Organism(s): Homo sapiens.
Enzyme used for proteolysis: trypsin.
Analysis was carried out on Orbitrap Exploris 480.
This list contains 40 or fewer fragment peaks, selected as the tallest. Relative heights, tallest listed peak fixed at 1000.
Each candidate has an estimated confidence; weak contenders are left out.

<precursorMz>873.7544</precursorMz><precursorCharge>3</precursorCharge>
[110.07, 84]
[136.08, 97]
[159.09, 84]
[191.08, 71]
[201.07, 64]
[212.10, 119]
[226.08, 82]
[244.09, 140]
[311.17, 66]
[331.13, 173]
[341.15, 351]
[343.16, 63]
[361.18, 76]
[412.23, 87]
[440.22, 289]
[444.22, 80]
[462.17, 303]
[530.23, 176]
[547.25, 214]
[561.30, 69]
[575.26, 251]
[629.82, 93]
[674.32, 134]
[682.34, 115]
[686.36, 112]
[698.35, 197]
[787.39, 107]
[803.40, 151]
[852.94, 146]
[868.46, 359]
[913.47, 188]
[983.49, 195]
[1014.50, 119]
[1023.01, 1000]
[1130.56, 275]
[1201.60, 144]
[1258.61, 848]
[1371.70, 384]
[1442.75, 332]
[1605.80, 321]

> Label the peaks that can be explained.
361.18 → y(3) +EGR
561.30 → y(5) +TV
698.35 → y(6) +H
868.46 → y(8) +GL
983.49 → y(9) +D
1130.56 → y(10) +F
1201.60 → y(11) +A
1258.61 → y(12) +G
629.82 → y(12)^2
1371.70 → y(13) +L
686.36 → y(13)^2
1442.75 → y(14) +A
1605.80 → y(15) +Y
803.40 → y(15)^2
852.94 → y(16)^2 +V
1023.01 → y(19)^2 +PNE
462.17 → b(4)
575.26 → b(5) +I
1014.50 → y(19)-17^2
201.07 → b(2)-18
191.08 → a(2)
547.25 → a(5)
212.10 → PN internal
226.08 → EN-18 internal
244.09 → EN internal
331.13 → SEN internal
341.15 → PNE internal
440.22 → PNEV internal
674.32 → PNEVYA internal
110.07 → imm. H
136.08 → imm. Y

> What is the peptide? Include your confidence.
  MSENIPNEVYALGAFDGLHTVEGR (prob. 99%)

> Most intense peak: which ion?
The ion observed at m/z 1023.01 is y(19)^2. It represents the last 19 residues (PNEVYALGAFDGLHTVEGR), charge 2+.

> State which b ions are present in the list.
b4 and b5.

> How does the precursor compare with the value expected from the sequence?
-0.8 ppm, based on a calculated m/z of 873.7551.

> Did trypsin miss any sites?
The peptide contains none.